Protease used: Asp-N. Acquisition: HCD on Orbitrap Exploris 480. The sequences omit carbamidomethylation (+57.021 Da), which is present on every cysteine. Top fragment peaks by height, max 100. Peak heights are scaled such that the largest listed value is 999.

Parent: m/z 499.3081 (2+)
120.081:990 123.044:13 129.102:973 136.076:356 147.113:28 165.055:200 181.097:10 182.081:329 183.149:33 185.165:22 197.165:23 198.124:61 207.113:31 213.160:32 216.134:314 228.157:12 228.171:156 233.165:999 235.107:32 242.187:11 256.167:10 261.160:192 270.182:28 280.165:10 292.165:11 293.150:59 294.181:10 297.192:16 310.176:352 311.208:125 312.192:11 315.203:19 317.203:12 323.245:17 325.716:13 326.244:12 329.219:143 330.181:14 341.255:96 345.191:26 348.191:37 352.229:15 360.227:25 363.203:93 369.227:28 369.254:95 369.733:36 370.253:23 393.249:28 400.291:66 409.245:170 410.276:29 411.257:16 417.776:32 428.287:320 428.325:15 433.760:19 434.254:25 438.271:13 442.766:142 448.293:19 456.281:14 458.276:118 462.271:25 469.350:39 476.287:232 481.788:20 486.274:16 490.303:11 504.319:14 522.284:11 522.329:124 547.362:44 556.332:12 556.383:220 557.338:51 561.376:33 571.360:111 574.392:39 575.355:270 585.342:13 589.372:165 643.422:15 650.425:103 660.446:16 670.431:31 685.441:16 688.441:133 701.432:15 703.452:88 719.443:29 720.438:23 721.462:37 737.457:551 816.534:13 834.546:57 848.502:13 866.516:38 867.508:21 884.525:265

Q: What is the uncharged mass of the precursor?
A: Result 996.602 Da; calc: (m/z − 1.00728) × 2.

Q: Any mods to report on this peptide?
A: None.

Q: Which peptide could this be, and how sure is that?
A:
1. LFSKLVKY: 99%

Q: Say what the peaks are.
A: 182.081 -> y1 | 310.176 -> y2 | 409.245 -> y3 | 522.329 -> y4 | 650.425 -> y5 | 325.716 -> y5++ | 737.457 -> y6 | 884.525 -> y7 | 442.766 -> y7++ | 261.160 -> b2 | 348.191 -> b3 | 476.287 -> b4 | 589.372 -> b5 | 688.441 -> b6 | 816.534 -> b7 | 292.165 -> y2-H2O | 293.150 -> y2-NH3 | 504.319 -> y4-H2O | 317.203 -> y5-NH3++ | 719.443 -> y6-H2O | 360.227 -> y6-H2O++ | 866.516 -> y7-H2O | 433.760 -> y7-H2O++ | 434.254 -> y7-NH3++ | 330.181 -> b3-H2O | 458.276 -> b4-H2O | 571.360 -> b5-H2O | 670.431 -> b6-H2O | 233.165 -> a2 | 448.293 -> a4 | 561.376 -> a5 | 660.446 -> a6 | 490.303 -> prec-H2O++ | 185.165 -> int. LV-CO | 198.124 -> int. SK-H2O | 207.113 -> int. FS-CO | 213.160 -> int. LV | 216.134 -> int. SK | 228.171 -> int. VK | 235.107 -> int. FS | 242.187 -> int. KL | 311.208 -> int. SKL-H2O | 329.219 -> int. SKL | 341.255 -> int. KLV | 345.191 -> int. FSK-H2O | 363.203 -> int. FSK | 428.287 -> int. SKLV | 469.350 -> int. KLVK | 120.081 -> imm F | 136.076 -> imm Y

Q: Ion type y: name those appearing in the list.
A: y1, y2, y3, y4, y5, y6 and y7.

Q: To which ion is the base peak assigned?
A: Ion a2 is the peak at m/z 233.165: the first 2 residues (LF), charge 1+, minus CO.

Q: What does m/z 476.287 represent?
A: What appears at m/z 476.287 is b4, namely the first 4 residues (LFSK), charge 1+.

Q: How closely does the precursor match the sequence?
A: That is an error of +0.8 ppm, since the calculated m/z is 499.3077.